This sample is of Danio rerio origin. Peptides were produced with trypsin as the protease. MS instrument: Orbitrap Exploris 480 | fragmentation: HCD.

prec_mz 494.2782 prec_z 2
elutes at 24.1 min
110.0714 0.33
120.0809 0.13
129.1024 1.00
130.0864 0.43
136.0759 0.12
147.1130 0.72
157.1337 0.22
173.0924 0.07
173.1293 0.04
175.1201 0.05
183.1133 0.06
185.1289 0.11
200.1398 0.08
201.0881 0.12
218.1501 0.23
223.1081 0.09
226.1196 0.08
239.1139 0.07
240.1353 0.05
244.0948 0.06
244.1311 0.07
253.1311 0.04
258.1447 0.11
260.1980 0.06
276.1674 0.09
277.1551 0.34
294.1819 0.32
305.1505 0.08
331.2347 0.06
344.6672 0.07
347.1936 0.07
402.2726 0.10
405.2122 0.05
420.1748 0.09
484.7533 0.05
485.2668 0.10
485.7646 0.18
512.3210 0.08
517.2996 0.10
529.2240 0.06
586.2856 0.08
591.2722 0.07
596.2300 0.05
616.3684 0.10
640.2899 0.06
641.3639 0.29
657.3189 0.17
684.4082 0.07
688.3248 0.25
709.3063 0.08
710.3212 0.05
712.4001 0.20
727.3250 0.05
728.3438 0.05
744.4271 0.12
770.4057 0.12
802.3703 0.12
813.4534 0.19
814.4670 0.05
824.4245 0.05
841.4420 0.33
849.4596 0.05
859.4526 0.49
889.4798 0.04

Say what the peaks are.
147.1130 [y1 +K] | 218.1501 [y2 +A] | 331.2347 [y3 +L] | 402.2726 [y4 +A] | 517.2996 [y5 +D] | 616.3684 [y6 +V] | 744.4271 [y7 +Q] | 859.4526 [y8 +D] | 244.1311 [b2 +KD] | 586.2856 [b5 +QVD] | 657.3189 [b6 +A] | 770.4057 [b7 +L] | 841.4420 [b8 +A] | 129.1024 [y1-H2O] | 130.0864 [y1-NH3] | 200.1398 [y2-H2O] | 226.1196 [b2-H2O] | 640.2899 [b6-NH3] | 824.4245 [b8-NH3] | 813.4534 [a8] | 485.7646 [prec-NH3++]

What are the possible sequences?
KDQVDALAK (0.99)

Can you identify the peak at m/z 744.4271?
mz=744.4271; ion=y7; description=the last 7 residues (QVDALAK), charge 1+

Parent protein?
Dehydrogenase/reductase SDR family member 6 (bdh2, Q561X9), residues 62 to 70.

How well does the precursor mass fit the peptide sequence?
The theoretical m/z is 494.2771, which gives an error of +2.2 ppm.

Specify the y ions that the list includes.
y1, y2, y3, y4, y5, y6, y7 and y8.